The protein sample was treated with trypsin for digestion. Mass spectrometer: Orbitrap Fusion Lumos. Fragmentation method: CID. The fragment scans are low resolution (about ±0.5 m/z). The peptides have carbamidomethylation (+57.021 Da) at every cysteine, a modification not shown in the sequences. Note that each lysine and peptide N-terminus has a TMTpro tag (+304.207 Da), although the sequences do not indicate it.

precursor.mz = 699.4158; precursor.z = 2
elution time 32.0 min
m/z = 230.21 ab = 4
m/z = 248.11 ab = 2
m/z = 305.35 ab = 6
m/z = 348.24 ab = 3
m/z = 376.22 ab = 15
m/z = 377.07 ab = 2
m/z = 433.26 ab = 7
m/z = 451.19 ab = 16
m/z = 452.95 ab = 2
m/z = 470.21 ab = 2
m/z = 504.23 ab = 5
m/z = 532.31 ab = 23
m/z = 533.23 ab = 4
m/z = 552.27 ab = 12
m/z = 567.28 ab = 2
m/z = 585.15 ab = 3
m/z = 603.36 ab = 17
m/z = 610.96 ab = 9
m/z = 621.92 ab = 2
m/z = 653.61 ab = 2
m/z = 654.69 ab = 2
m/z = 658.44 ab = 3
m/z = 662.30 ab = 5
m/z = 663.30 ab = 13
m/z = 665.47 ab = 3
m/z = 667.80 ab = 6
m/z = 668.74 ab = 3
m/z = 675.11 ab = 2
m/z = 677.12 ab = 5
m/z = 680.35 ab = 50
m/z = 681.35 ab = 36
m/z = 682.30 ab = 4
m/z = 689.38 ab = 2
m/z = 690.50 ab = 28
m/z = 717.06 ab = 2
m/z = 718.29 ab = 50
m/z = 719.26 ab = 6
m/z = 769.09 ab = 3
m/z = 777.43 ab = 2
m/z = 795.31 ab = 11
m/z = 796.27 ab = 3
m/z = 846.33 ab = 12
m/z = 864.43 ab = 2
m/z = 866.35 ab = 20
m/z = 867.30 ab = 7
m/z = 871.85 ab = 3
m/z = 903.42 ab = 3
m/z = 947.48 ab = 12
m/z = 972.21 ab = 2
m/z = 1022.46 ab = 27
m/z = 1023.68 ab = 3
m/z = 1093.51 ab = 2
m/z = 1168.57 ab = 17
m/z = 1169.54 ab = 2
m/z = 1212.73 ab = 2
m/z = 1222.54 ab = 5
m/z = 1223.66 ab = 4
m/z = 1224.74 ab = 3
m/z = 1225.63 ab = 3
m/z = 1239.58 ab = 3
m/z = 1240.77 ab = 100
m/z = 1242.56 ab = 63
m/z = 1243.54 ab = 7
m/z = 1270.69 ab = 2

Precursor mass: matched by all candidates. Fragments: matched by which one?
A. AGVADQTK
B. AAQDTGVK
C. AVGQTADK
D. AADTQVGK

Answer: A

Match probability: 0.99
Fragment assignments: 348.24 a1, 376.22 b1, 377.07 b1 iso1, 451.19 y1, 504.23 a3, 532.31 b3, 533.23 b3 iso1, 552.27 y2, 585.15 b4-H2O, 603.36 b4, 662.30 y3-H2O, 663.30 y3-NH3, 680.35 y3, 690.50 precursor-H2O^2+, 718.29 b5, 719.26 b5 iso1, 795.31 y4, 796.27 y4 iso1, 846.33 b6, 866.35 y5, 867.30 y5 iso1, 947.48 b7, 1022.46 y7